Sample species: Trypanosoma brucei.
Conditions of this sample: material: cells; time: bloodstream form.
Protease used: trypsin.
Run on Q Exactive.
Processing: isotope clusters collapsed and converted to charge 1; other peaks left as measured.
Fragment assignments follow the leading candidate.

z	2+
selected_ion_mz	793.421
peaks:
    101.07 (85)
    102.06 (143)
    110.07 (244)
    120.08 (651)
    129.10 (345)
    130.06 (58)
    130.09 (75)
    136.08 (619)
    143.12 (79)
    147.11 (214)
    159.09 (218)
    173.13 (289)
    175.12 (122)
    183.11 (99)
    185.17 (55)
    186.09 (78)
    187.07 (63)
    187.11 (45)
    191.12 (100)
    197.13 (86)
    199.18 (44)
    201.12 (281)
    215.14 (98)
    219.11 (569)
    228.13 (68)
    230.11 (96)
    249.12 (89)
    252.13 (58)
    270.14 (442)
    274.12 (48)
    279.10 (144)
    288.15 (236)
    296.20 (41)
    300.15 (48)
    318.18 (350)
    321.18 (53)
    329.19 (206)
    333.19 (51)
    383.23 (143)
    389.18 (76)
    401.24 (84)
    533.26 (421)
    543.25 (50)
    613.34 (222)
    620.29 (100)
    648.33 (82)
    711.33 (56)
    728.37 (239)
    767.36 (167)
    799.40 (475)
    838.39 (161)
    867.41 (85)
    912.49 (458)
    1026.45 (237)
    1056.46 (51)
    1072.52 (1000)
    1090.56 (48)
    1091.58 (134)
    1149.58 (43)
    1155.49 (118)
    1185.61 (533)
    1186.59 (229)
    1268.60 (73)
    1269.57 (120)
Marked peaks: a2 (173.13) | y1 (175.12) | b2-H2O (183.11) | int NA (186.09) | int AD (187.07) | b2 (201.12) | int AVG (228.13) | b3-H2O (270.14) | int LC(+57.02) (274.12) | b3 (288.15) | int LAD (300.15) | y3 (329.19) | b4-H2O (383.23) | b4 (401.24) | y6 (613.34) | y7 (728.37) | y8 (799.40) | y9 (912.49) | y10 (1072.52) | y11 (1185.61)
Peptide call: ISSILC(+57.02)LADNAVGPR 99%
Chemical formula: C67H116N20O22S; Calculated monoisotopic mass: 1584.8294 Da; Intensity explained: 43%; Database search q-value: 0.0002; Source protein: Aminopeptidase, putative (Tb11.02.0070, Q386R3); Location: 375-389; Organism: Trypanosoma brucei; Precursor neutral mass: 1584.827 Da